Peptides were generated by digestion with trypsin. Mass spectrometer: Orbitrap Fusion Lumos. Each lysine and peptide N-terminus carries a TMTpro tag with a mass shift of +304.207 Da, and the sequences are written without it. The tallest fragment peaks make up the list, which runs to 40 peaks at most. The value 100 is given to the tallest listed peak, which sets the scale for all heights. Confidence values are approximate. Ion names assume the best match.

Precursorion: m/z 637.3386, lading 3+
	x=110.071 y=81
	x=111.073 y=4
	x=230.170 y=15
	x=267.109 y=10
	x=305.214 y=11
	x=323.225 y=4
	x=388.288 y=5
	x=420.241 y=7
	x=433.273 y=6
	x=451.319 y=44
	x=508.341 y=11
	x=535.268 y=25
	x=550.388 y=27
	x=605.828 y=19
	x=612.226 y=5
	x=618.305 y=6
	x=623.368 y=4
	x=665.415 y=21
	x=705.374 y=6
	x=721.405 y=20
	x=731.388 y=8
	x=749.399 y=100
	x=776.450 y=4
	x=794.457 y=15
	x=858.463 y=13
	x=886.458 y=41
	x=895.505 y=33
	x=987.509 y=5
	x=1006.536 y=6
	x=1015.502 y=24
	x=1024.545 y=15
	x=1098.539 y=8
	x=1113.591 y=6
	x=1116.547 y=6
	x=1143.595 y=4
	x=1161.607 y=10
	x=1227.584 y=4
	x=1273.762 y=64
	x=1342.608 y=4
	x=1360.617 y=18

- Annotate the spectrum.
  110.071 immonium H | 111.073 immonium H M+1 | 267.109 internal-HE | 305.214 intact tag | 420.241 b1 | 451.319 y1 | 535.268 b2 | 550.388 y2 | 618.305 b3-H2O | 665.415 y3 | 721.405 a4 | 731.388 b4-H2O | 749.399 b4 | 776.450 y4-H2O | 794.457 y4 | 858.463 a5 | 886.458 b5 | 895.505 y5 | 987.509 a6 | 1006.536 y6-H2O | 1015.502 b6 | 1024.545 y6 | 1098.539 b7-H2O | 1116.547 b7 | 1143.595 y7-H2O | 1161.607 y7 | 1227.584 b8-H2O | 1342.608 b9-H2O | 1360.617 b9

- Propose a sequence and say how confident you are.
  {"DDTLHETEDVK": "99%"}

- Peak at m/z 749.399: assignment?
  The peak at m/z 749.399 is assigned to b4, which represents the first 4 residues (DDTL), charge 1+.

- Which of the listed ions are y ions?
  y1, y2, y3, y4, y5, y6 and y7.

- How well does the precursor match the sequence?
  The m/z calculates to 637.3381, so the error is +0.7 ppm.